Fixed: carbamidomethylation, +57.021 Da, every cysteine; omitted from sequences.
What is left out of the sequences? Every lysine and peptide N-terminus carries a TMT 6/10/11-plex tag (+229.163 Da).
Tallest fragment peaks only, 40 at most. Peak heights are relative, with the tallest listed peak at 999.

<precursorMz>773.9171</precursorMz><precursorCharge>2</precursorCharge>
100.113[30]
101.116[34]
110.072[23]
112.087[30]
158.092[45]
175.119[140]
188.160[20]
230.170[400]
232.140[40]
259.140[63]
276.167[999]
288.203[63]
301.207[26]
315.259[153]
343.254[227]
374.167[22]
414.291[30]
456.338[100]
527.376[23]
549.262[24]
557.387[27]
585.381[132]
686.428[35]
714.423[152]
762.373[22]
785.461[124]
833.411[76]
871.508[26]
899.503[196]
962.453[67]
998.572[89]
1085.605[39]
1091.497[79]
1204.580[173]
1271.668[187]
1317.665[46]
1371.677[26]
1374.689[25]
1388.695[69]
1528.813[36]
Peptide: ILEEANVSADTR
How sure: 99%
Not ruled out: nothing close
Mods: only the fixed ones
Share of listed intensity explained: 88%
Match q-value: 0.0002
Organism: Staphylococcus aureus
Stretches of unproven order: A9-D10
What each peak is: 276.167: y2, 230.170: whole tag, 343.254: b1, 899.503: b6, 1271.668: b10, 1204.580: y11, 315.259: a1, 714.423: b4, 175.119: y1, 585.381: b3, 785.461: b5, 456.338: b2, 998.572: b7, 1091.497: y10, 833.411: y8, 962.453: y9, 259.140: y2-NH3, 158.092: y1-NH3, 1085.605: b8, 686.428: a4, 112.087: imm(R-NH3), 557.387: a3, 871.508: a6, 549.262: y5, 374.167: y3-NH3, 762.373: y7

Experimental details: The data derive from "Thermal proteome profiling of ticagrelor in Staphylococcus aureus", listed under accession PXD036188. Source organism: Staphylococcus aureus. Sample conditions: tmt mix: ticagrelor doses and temperatures (2D thermal proteome profiling). Enzymatic digestion was performed using trypsin. Acquisition was done on Q Exactive.